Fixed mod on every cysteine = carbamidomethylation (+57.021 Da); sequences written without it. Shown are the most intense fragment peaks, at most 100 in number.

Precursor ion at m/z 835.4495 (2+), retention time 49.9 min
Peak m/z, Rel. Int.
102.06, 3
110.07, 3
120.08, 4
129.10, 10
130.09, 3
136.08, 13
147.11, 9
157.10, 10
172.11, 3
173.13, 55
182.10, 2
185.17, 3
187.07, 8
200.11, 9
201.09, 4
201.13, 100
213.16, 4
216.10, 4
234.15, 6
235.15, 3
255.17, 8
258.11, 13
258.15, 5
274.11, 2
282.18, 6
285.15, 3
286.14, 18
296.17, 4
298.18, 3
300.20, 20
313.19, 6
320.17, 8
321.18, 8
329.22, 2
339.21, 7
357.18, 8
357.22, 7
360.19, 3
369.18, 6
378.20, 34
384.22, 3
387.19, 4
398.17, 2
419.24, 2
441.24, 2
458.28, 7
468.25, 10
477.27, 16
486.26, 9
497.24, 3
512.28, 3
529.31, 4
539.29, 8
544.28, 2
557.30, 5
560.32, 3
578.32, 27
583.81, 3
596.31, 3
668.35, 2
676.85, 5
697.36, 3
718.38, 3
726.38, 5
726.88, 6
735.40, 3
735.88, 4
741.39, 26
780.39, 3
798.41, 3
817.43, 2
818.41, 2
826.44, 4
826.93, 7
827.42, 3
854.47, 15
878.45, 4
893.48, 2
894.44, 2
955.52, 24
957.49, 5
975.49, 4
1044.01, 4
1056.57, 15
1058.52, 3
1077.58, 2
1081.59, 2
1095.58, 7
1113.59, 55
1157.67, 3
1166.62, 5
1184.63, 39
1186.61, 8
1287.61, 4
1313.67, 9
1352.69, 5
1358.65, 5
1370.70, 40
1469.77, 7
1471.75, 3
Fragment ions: 147.11 y1+, 234.15 y2+, 321.18 y3+, 378.20 y4+, 477.27 y5+, 578.32 y6+, 741.39 y7+, 854.47 y8+, 955.52 y9+, 1056.57 y10+, 1113.59 y11+, 1184.63 y12+, 1313.67 y13+, 1370.70 y14+, 1469.77 y15+, 201.13 b2+, 300.20 b3+, 357.22 b4+, 486.26 b5+, 557.30 b6+, 129.10 y1-H2O+, 130.09 y1-NH3+, 360.19 y4-H2O+, 560.32 y6-H2O+, 1095.58 y11-H2O+, 1166.62 y12-H2O+, 583.81 y12-H2O++, 1352.69 y14-H2O+, 676.85 y14-H2O++, 726.38 y15-H2O++, 282.18 b3-H2O+, 339.21 b4-H2O+, 468.25 b5-H2O+, 539.29 b6-H2O+, 596.31 b7-H2O+, 697.36 b8-H2O+, 798.41 b9-H2O+, 173.13 a2+, 329.22 a4+, 529.31 a6+, 826.44 prec-H2O++, 826.93 prec-NH3++, 157.10 internal VG, 185.17 internal LV-CO, 187.07 internal GE, 201.09 internal EA, 213.16 internal LV, 258.11 internal GEA, 258.15 internal TVG, 286.14 internal VGE, 357.18 internal VGEA, 102.06 immonium E, 136.08 immonium Y, 726.88 y15-H2O++ isotope
Peptide call: SLVGEAGTTLYTVGSSK
Est. probability: 0.99
PTMs: none
Formula: C72H120N18O27
Calculated mass: 1668.8570 Da
Bonds covered: 15 of 16
From protein: Diaminopimelate decarboxylase (lysA, A0A1D2KJ48)
Location: 294-310
Organism: Brochothrix thermosphacta
Residues whose order the peaks leave open: S1-L2

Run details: Conditions of this sample: material: bacterial cells; medium: meat simulation medium; time: exponential growth phase. Proteins were proteolysed with trypsin. Which instrument and fragmentation? Q Exactive HF-X and HCD.